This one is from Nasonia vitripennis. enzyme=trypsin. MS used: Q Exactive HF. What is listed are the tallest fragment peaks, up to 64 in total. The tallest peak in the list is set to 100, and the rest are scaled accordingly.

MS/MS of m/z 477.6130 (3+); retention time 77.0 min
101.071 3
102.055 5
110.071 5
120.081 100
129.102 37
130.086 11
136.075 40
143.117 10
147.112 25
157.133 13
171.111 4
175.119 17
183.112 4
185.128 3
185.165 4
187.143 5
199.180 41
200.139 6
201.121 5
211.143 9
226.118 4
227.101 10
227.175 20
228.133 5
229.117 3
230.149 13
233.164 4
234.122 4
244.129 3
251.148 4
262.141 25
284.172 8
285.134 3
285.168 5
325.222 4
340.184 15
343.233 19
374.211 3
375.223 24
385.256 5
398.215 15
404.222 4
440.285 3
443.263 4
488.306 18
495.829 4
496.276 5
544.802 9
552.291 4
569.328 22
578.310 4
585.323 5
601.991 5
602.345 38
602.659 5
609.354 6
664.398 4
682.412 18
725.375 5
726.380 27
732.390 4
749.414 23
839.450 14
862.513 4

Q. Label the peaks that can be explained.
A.
ion	m/z
y1	147.112
y2	262.141
y3	375.223
y4	488.306
y5	602.345
y6	749.414
y7	862.513
y8 2+	496.276
y9 2+	544.802
b2	230.149
b3	343.233
b4	440.285
b5	569.328
b5 2+	285.168
b6	682.412
y1-H2O	129.102
y1-NH3	130.086
y2-H2O	244.129
y5-NH3	585.323
y6-NH3	732.390
b3-H2O	325.222
b6-H2O	664.398
internal LI-CO	199.180
internal NL-CO	200.139
internal ID-CO	201.121
internal IP	211.143
internal PE	227.101
internal LI	227.175
internal NL	228.133
internal ID	229.117
internal IPE	340.184
immonium E	102.055
immonium F	120.081

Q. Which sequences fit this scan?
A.
#1 TKIPELFNLIDK [0.99]